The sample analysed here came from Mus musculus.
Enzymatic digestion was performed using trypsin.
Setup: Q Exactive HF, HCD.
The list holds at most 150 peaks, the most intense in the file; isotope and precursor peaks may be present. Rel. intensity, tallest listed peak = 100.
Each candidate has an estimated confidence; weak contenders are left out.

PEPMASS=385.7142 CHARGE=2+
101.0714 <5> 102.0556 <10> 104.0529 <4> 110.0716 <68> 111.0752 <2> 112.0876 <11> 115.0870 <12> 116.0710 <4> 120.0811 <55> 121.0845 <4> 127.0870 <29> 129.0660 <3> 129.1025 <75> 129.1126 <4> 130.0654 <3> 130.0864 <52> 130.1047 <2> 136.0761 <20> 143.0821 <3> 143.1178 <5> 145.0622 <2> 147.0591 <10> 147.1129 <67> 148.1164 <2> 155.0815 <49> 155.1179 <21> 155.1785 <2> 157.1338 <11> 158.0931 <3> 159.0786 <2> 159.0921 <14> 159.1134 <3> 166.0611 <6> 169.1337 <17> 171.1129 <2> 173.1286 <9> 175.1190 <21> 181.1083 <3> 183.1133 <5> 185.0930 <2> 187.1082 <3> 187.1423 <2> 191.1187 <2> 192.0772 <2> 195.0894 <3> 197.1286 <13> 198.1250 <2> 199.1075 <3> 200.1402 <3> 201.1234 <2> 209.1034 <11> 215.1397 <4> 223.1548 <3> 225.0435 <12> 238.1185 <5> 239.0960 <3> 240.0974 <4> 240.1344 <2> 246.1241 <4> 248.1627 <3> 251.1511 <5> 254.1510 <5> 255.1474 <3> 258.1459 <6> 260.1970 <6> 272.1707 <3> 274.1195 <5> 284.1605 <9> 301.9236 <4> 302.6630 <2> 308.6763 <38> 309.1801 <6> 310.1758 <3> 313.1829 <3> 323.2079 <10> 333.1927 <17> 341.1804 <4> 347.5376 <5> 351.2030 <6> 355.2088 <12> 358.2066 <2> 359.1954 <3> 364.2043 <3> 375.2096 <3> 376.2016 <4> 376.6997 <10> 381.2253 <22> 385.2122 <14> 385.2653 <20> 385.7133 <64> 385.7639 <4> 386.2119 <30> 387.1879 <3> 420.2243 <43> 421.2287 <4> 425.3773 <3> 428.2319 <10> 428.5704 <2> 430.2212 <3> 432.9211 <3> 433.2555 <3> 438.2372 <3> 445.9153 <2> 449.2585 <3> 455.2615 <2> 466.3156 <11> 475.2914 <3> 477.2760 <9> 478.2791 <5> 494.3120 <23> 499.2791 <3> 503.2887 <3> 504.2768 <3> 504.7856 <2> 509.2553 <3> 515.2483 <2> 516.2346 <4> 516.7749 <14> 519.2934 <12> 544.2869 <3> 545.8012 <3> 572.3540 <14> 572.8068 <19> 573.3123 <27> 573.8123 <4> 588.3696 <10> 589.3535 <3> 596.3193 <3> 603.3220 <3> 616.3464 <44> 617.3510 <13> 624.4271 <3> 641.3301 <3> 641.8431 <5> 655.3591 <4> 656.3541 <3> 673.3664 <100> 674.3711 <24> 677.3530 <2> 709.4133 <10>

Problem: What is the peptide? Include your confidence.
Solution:
  PGPVSWK (99%)

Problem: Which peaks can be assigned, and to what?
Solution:
- 147.1129: y1 +K
- 333.1927: y2 +W
- 420.2243: y3 +S
- 519.2934: y4 +V
- 616.3464: y5 +P
- 308.6763: y5²⁺
- 673.3664: y6 +G
- 155.0815: b2 +PG
- 351.2030: b4 +PV
- 438.2372: b5 +S
- 129.1025: y1-H2O
- 130.0864: y1-NH3
- 655.3591: y6-H2O
- 127.0870: a2
- 323.2079: a4
- 385.7133: p²⁺
- 254.1510: int GPV
- 284.1605: int PVS
- 341.1804: int GPVS
- 159.0921: imm. W
- 148.1164: y1+i
- 309.1801: y5²⁺+i
- 386.2119: p²⁺+i
- 421.2287: y3+i
- 617.3510: y5+i
- 674.3711: y6+i

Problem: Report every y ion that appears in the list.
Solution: y1, y2, y3, y4, y5 and y6.

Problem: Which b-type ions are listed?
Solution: b2, b4 and b5.

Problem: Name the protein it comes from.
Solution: Protein SCO1 homolog, mitochondrial (Sco1, Q5SUC9), residues 73 to 79.